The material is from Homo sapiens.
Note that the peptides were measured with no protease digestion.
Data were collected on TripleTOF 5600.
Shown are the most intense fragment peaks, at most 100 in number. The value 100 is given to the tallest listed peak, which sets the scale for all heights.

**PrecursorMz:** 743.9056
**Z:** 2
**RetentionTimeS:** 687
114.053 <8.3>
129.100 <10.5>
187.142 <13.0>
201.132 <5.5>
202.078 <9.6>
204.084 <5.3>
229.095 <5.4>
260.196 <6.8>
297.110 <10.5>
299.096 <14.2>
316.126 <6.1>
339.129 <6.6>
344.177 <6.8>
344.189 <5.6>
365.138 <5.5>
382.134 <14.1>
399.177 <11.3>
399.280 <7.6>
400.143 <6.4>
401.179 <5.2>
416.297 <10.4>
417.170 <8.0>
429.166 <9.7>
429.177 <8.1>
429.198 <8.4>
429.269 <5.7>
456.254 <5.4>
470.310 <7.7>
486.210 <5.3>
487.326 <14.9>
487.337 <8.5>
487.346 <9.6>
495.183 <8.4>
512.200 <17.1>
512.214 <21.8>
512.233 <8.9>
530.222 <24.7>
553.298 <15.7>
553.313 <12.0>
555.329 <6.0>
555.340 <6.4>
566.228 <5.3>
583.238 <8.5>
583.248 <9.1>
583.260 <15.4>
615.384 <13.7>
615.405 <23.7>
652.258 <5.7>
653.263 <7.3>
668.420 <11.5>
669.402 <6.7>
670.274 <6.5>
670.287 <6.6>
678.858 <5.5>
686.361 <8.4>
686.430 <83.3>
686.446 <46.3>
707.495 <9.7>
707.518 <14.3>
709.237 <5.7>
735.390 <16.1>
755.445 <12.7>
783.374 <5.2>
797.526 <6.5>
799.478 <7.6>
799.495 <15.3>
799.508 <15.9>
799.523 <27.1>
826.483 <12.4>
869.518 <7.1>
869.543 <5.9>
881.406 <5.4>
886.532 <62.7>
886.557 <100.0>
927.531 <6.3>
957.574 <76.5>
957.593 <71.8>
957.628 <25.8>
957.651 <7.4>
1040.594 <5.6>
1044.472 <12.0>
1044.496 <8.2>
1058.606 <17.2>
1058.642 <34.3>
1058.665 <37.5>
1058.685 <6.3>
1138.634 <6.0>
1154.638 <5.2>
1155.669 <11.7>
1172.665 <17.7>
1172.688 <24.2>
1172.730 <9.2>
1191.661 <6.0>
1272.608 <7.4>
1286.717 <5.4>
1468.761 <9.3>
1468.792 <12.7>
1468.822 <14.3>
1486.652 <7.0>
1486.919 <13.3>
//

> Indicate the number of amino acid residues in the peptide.
The peptide has 14 residues.

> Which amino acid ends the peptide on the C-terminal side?
L/I, leucine or isoleucine.

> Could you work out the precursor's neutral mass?
First m/z − 1.00728, then × 2: 1485.797 Da.

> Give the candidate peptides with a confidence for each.
1) (ac)-ASNNTASIAQARKL	0.99

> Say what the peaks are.
y8 at 886.557 | y6 at 686.430 | y9 at 957.593 | y10 at 1058.642 | b5 at 530.222 | b5-H2O at 512.214 | y11 at 1172.665 | p-NH3²⁺ at 735.390 | y7 at 799.508 | y5 at 615.384 | y11-NH3 at 1155.669 | b3-H2O at 297.110 | y3 at 416.297 | b6-H2O at 583.248 | y4 at 487.337 | b1 at 114.053 | b4 at 429.177 | int. SNNT at 417.170 | y4-NH3 at 470.310 | y3-NH3 at 399.280 | y8-NH3 at 869.518 | y2 at 260.196 | y6-NH3 at 669.402 | b7-H2O at 670.274 | int. SNN at 316.126 | y10-H2O at 1040.594 | y13-NH3²⁺ at 678.858 | y12 at 1286.717 | y11-H2O at 1154.638 | a4 at 401.179 | b8-H2O at 783.374

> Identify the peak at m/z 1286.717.
The peak at m/z 1286.717 comes from y12, that is, the last 12 residues (NNTASIAQARKL), charge 1+.

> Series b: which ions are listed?
b1, b4 and b5.

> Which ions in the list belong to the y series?
y2, y3, y4, y5, y6, y7, y8, y9, y10, y11 and y12.